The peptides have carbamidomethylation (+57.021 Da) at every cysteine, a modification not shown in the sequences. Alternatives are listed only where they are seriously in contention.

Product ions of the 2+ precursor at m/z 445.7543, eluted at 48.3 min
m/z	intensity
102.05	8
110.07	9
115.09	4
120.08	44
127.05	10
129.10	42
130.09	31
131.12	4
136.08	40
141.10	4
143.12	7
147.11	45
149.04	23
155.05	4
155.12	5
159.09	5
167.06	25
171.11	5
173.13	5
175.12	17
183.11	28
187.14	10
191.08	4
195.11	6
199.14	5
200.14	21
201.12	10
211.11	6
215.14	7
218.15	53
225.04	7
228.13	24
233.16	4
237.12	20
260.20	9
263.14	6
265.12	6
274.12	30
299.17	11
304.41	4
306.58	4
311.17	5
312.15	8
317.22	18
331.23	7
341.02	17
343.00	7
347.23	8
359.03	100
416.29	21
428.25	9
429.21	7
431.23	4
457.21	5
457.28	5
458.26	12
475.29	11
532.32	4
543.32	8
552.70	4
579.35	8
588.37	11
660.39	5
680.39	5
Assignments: 147.11 y1, 218.15 y2, 317.22 y3, 416.29 y4, 579.35 y5, 680.39 y6, 211.11 b2, 312.15 b3, 129.10 y1-H2O, 130.09 y1-NH3, 200.14 y2-H2O, 201.12 y2-NH3, 457.21 b4-H2O, 183.11 a2, 136.08 imm Y
Best candidate: (-17.03)-QVTYVVAK, probability 99%
Mods: cyclisation to pyroglutamate on the N-terminus
Molecular formula: C42H67N9O12
Intensity explained: 38%
Bond coverage: 6 of 7
Taxon: Mus musculus
Observed mass: 889.494 Da

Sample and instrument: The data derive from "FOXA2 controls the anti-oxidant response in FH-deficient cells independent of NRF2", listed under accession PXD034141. This sample is of Mus musculus origin. The sample: strain: Fh1-/- clone 1 cell line; material: cells; genotype: Fh1 knockout; time: 48 hours culture; extract: RIME immunoprecipitation, on-bead tryptic digest. The protease used was trypsin. Spectra were acquired by HCD fragmentation; the instrument was Q Exactive HF.